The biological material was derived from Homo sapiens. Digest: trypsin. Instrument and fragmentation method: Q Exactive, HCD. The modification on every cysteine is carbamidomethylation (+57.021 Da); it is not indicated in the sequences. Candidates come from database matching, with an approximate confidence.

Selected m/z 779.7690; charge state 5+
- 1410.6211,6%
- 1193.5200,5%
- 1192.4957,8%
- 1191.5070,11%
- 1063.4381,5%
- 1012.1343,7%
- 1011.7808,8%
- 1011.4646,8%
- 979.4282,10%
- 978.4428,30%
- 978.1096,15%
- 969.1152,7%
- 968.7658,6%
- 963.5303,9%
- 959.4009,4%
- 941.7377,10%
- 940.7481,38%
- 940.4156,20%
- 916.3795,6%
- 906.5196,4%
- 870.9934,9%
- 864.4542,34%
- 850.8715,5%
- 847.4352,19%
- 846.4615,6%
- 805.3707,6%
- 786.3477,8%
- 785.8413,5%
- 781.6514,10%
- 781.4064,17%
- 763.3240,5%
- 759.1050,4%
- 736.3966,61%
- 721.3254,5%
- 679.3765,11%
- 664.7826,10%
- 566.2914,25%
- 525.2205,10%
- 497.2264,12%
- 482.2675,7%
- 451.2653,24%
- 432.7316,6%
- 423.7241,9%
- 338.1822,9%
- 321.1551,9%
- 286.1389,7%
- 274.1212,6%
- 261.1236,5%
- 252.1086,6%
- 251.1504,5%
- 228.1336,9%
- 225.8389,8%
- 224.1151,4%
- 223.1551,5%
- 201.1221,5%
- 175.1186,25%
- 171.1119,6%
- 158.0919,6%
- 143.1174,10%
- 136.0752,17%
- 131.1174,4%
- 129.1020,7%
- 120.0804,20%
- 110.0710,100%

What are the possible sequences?
1. ICNHPYMFQHIEESFSEHLGFTGGIVQGLDLYR: 99%

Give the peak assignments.
110.0710 (imm(H)) | 120.0804 (imm(F)) | 136.0752 (imm(Y)) | 143.1174 (internal LG-CO) | 158.0919 (y1-NH3) | 171.1119 (internal LG) | 175.1186 (y1) | 223.1551 (internal HI-CO) | 224.1151 (internal NH-CO) | 228.1336 (internal VQ) | 251.1504 (internal HI) | 252.1086 (internal NH) | 261.1236 (internal PY) | 274.1212 (b2) | 286.1389 (internal GLD) | 321.1551 (y2-NH3) | 338.1822 (y2) | 423.7241 (y7-H2O(2+)) | 432.7316 (y7(2+)) | 451.2653 (y3) | 482.2675 (y8(2+)) | 497.2264 (a4) | 525.2205 (b4) | 566.2914 (y4) | 664.7826 (b10(2+)) | 679.3765 (y5) | 721.3254 (b11(2+)) | 736.3966 (y6) | 785.8413 (b12(2+)) | 786.3477 (b12(2+) iso1) | 847.4352 (y7-NH3) | 864.4542 (y7) | 916.3795 (b7) | 940.4156 (b24(3+)) | 940.7481 (b24(3+) iso1) | 963.5303 (y8) | 978.1096 (b25(3+)) | 978.4428 (b25(3+) iso1) | 1063.4381 (b8) | 1191.5070 (b9)